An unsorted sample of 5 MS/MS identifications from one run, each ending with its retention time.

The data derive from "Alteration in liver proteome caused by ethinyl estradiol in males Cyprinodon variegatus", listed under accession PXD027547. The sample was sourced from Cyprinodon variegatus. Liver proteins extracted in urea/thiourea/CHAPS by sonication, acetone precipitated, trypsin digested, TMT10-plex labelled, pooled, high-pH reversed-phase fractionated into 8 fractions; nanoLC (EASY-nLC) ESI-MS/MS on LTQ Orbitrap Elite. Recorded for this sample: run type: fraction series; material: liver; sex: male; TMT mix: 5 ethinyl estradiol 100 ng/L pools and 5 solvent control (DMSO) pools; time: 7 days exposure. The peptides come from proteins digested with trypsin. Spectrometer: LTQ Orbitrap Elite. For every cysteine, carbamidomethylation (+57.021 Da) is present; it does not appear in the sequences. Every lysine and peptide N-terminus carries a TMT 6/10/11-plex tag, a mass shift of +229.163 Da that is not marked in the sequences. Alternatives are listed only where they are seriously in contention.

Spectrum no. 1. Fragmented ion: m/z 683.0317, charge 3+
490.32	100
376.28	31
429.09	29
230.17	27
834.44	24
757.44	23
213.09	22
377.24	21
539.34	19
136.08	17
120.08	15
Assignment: FIPCSPFPDFAYK
How sure: very strong
Other possibilities: nothing close
Ions assigned: 376.28 y(1), 539.34 y(2), 757.44 y(4), 377.24 b(1), 490.32 b(2), 834.44 b(5), 213.09 internal-PD, 120.08 imm. F, 136.08 imm. Y, 230.17 tag ion
RT: 171.2 min

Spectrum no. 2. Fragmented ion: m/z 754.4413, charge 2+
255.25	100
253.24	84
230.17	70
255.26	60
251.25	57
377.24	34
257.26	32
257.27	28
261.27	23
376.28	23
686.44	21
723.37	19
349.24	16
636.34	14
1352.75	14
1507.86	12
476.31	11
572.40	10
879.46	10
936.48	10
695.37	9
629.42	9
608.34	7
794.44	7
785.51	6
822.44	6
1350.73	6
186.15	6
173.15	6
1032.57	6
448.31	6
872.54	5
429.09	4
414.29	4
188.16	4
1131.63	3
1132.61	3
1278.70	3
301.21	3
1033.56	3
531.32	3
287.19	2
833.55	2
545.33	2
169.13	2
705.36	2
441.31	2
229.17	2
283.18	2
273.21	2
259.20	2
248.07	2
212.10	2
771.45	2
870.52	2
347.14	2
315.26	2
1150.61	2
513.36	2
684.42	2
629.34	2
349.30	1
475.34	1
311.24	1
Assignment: FVCSVGGPVK
How sure: very strong
Other possibilities: nothing close
Ions assigned: 376.28 y(1), 475.34 y(2), 572.40 y(3), 629.42 y(4), 686.44 y(5), 785.51 y(6), 872.54 y(7), 1032.57 y(8), 1131.63 y(9), 377.24 b(1), 476.31 b(2), 636.34 b(3), 723.37 b(4), 822.44 b(5), 879.46 b(6), 936.48 b(7), 1132.61 b(9), 705.36 b(4)-H2O, 349.24 a(1), 448.31 a(2), 608.34 a(3), 695.37 a(4), 794.44 a(5), 1507.86 parent, 212.10 internal-GGP, 347.14 internal-VCS, 230.17 tag ion
RT: 103.6 min

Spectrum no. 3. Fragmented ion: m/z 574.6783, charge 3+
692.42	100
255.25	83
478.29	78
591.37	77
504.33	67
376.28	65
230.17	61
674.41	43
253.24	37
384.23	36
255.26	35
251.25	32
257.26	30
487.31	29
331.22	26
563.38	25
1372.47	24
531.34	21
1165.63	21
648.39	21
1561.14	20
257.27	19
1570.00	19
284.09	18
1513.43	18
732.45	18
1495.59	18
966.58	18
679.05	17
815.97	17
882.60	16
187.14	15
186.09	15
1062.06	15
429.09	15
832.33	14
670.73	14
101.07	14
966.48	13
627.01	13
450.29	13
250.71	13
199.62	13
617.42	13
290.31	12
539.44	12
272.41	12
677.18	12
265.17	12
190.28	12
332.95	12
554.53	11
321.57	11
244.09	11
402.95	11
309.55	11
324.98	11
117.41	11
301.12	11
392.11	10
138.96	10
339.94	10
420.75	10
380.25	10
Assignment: TFITLGQDLQK
How sure: very strong
Other possibilities: nothing close
Ions assigned: 376.28 y(1), 504.33 y(2), 617.42 y(3), 732.45 y(4), 331.22 b(1), 478.29 b(2), 591.37 b(3), 692.42 b(4), 487.31 y(2)-NH3, 674.41 b(4)-H2O, 450.29 a(2), 563.38 a(3), 301.12 internal-GQD, 101.07 imm. Q, 230.17 tag ion
RT: 136.5 min

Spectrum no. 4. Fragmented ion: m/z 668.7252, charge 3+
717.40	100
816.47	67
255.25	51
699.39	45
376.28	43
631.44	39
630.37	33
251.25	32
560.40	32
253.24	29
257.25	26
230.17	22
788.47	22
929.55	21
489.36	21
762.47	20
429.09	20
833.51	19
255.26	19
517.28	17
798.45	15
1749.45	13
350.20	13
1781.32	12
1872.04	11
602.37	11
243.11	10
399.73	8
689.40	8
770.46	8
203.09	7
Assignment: TEGLSVLNQAMAAIK
How sure: very strong
Other possibilities: nothing close
Ions assigned: 376.28 y(1), 489.36 y(2), 560.40 y(3), 631.44 y(4), 762.47 y(5), 833.51 y(6), 517.28 b(3), 630.37 b(4), 717.40 b(5), 816.47 b(6), 929.55 b(7), 699.39 b(5)-H2O, 798.45 b(6)-H2O, 602.37 a(4), 689.40 a(5), 788.47 a(6), 203.09 internal-AM, 243.11 internal-NQ, 230.17 tag ion
RT: 166.6 min

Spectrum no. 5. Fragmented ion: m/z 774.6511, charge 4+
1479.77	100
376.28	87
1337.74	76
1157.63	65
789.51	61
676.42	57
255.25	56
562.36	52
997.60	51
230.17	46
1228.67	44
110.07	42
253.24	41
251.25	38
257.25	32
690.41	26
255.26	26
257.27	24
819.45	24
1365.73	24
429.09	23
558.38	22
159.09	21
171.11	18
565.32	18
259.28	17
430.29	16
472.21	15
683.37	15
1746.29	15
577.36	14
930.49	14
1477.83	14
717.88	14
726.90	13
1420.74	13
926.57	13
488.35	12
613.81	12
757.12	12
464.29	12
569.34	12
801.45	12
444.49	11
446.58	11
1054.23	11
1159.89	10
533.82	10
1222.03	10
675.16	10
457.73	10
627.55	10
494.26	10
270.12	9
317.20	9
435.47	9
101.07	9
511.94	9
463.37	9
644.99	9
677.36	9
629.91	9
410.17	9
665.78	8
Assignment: SIFVLHACAHNPTGTDPTQEQWK
How sure: very strong
Other possibilities: nothing close
Ions assigned: 376.28 y(1), 562.36 y(2), 690.41 y(3), 819.45 y(4), 317.20 b(1), 430.29 b(2), 577.36 b(3), 676.42 b(4), 789.51 b(5), 926.57 b(6), 997.60 b(7), 1157.63 b(8), 1228.67 b(9), 1365.73 b(10), 683.37 b(10) 2+, 1479.77 b(11), 801.45 y(4)-H2O, 930.49 y(5)-NH3, 1337.74 a(10), 472.21 internal-PTGTD, 101.07 imm. Q, 110.07 imm. H, 159.09 imm. W, 230.17 tag ion
RT: 112.1 min